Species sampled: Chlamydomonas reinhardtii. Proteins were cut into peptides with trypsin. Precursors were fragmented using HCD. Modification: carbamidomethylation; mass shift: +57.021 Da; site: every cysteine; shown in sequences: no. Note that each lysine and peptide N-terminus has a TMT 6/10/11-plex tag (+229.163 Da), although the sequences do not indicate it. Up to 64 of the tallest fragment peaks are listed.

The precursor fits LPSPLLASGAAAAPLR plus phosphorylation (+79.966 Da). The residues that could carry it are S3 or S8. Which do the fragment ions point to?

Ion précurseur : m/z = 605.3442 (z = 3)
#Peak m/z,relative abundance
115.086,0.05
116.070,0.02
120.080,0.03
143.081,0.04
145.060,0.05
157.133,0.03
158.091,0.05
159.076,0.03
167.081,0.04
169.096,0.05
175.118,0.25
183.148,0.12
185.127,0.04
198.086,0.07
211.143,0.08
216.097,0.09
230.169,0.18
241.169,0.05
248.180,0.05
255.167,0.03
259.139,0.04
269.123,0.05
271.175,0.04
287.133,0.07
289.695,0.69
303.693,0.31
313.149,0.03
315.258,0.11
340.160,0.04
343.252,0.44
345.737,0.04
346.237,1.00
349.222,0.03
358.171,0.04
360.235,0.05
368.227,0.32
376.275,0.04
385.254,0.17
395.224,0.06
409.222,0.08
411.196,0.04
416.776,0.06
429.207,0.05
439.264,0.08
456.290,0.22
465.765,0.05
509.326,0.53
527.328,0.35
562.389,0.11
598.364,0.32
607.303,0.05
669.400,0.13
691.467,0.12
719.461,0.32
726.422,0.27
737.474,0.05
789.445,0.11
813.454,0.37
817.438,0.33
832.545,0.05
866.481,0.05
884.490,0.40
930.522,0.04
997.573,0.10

Placement on S3 fits y9 at 813.454, b5 at 817.438 and y10 at 884.490; placement on S8 does not. Site: S3. Peptide: LPS(ph)PLLASGAAAAPLR.

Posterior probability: 99%
Peak labels: 175.118 is y1 | 385.254 is y3 | 456.290 is y4 | 527.328 is y5 | 598.364 is y6 | 669.400 is y7 | 726.422 is y8 | 813.454 is y9 | 884.490 is y10 | 997.573 is y11 | 343.252 is b1 | 607.303 is b3 | 817.438 is b5 | 930.522 is b6 | 158.091 is y1-NH3 | 271.175 is y2-NH3 | 368.227 is y3-NH3 | 439.264 is y4-NH3 | 866.481 is y10-H2O | 509.326 is b3-H3PO4 | 719.461 is b5-H3PO4 | 832.545 is b6-H3PO4 | 315.258 is a1 | 789.445 is a5 | 115.086 is int(AA-CO) | 143.081 is int(AA) | 145.060 is int(SG) | 157.133 is int(LA-CO) | 159.076 is int(AS) | 169.096 is int(AP) | 183.148 is int(PL-CO) | 185.127 is int(LA) | 198.086 is int(ASG-H2O) | 211.143 is int(PL) | 216.097 is int(ASG) | 287.133 is int(ASGA) | 230.169 is tag ion